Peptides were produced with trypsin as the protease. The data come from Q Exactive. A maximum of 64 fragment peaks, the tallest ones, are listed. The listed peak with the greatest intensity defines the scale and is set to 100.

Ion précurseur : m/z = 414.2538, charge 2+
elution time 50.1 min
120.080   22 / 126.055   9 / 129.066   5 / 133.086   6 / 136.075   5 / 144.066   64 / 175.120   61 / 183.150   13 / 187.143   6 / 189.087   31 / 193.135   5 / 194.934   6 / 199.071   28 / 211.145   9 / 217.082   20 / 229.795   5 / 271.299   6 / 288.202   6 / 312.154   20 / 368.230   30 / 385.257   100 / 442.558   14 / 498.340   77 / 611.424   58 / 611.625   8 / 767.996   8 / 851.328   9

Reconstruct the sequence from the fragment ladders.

The neutral mass calculated from the precursor m/z 414.2538 and charge 2+ is 826.493 Da.

y ions in order from the C-terminus, measured from water plus a proton (19.018):
y1 175.120: +156.102 = R
y2 288.202: +113.082 = L/I
y3 385.257: +97.055 = P
y4 498.340: +113.083 = L/I
y5 611.424: +113.084 = L/I
The whole peptide (MH+) lies 216.08 above the last y ion, matching a gap (could be D + T, or E + S, in either order)

From these steps alone: [216.08 Da]LLPLR. Leu and Ile weigh the same, so both are written L.

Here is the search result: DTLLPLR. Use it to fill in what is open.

216.08 = DT (calculated 216.075)
Its calculated mass is 826.491 Da, and the precursor gives 826.493.

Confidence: 0.99
Peak labels:
* 175.120 = y1 +R
* 288.202 = y2 +L
* 385.257 = y3 +P
* 498.340 = y4 +L
* 611.424 = y5 +L
* 217.082 = b2 +DT
* 368.230 = y3-NH3
* 199.071 = b2-H2O
* 312.154 = b3-H2O
* 189.087 = a2
* 183.150 = internal LP-CO
* 211.145 = internal LP